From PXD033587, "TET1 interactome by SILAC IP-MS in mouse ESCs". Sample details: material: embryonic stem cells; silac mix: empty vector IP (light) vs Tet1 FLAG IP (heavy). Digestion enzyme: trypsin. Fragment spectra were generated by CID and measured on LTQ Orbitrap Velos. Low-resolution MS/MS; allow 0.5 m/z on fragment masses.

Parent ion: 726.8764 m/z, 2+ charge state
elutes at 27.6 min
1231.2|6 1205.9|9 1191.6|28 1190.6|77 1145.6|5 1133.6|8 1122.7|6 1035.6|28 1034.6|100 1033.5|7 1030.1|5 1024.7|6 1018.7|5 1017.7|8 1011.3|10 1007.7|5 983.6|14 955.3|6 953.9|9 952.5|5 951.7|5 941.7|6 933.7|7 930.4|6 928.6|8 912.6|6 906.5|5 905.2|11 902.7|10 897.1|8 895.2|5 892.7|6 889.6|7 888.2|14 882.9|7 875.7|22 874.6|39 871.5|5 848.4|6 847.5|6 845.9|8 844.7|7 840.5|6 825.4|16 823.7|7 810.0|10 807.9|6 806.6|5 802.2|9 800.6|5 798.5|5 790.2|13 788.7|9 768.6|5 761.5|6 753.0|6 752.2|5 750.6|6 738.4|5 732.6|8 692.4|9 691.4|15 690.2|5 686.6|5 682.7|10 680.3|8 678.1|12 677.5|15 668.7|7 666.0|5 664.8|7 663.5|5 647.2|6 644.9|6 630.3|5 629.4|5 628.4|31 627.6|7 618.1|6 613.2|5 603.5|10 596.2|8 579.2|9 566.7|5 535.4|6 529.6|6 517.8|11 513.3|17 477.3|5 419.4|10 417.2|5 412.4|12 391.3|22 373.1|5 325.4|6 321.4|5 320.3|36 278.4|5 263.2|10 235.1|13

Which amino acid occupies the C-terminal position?
K, lysine.

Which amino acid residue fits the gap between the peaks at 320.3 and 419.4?
The residue mass of valine (V) is 99.1, which matches the gap of 99.1.

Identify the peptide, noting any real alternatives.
{"VYGVC[Carbamidomethyl]FVDTSLGK[Label:13C(6)15N(2)]": "99%"}

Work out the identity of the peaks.
235.1 [a(2)], 263.2 [b(2)], 320.3 [b(3)], 325.4 [y(3)], 391.3 [a(4)], 412.4 [y(4)], 419.4 [b(4)], 513.3 [y(5)], 517.8 [y(9)++], 579.2 [b(5)], 628.4 [y(6)], 629.4 [y(6) 13C], 677.5 [y(12)++], 825.4 [b(7)], 874.6 [y(8)], 875.7 [y(8) 13C], 1034.6 [y(9)], 1035.6 [y(9) 13C], 1133.6 [y(10)], 1190.6 [y(11)], 1191.6 [y(11) 13C]